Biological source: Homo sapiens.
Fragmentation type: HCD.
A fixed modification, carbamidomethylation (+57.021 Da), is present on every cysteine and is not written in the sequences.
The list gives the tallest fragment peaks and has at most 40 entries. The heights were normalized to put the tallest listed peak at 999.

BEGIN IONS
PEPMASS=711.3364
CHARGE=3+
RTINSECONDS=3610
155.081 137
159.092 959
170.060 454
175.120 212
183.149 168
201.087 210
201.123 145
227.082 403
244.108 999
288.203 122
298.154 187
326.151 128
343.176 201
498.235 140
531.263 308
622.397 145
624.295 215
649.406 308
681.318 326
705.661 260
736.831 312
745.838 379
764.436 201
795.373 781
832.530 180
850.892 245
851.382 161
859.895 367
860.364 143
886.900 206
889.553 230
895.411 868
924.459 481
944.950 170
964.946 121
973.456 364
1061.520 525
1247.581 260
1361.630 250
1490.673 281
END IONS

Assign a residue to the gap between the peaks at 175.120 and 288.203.
Measured gap 113.083 versus residue mass 113.084: a match to leucine or isoleucine (L/I).

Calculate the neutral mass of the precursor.
Evaluating 3 × (m/z − 1.00728) gives 2130.987 Da.

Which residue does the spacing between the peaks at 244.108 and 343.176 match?
The spacing of 99.068 matches valine (V), whose residue mass is 99.068.

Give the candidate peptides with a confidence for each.
WGVAEVENGEHCDFTILR 99%

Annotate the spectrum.
159.092 immonium W, 175.120 y(1), 201.087 internal AE, 244.108 b(2), 288.203 y(2), 343.176 b(3), 531.263 y(8)++, 624.295 y(10)++, 649.406 y(5), 681.318 y(11)++, 705.661 precursor-NH3+++, 736.831 y(12)-H2O++, 745.838 y(12)++, 764.436 y(6), 795.373 y(13)++, 850.892 y(14)-H2O++, 851.382 y(14)-NH3++, 859.895 y(14)++, 886.900 y(15)-NH3++, 895.411 y(15)++, 924.459 y(7), 944.950 y(16)++, 964.946 y(17)-NH3++, 973.456 y(17)++, 1061.520 y(8), 1247.581 y(10), 1361.630 y(11), 1490.673 y(12)

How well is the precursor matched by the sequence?
Theoretical m/z = 711.3337, thus error = +3.8 ppm.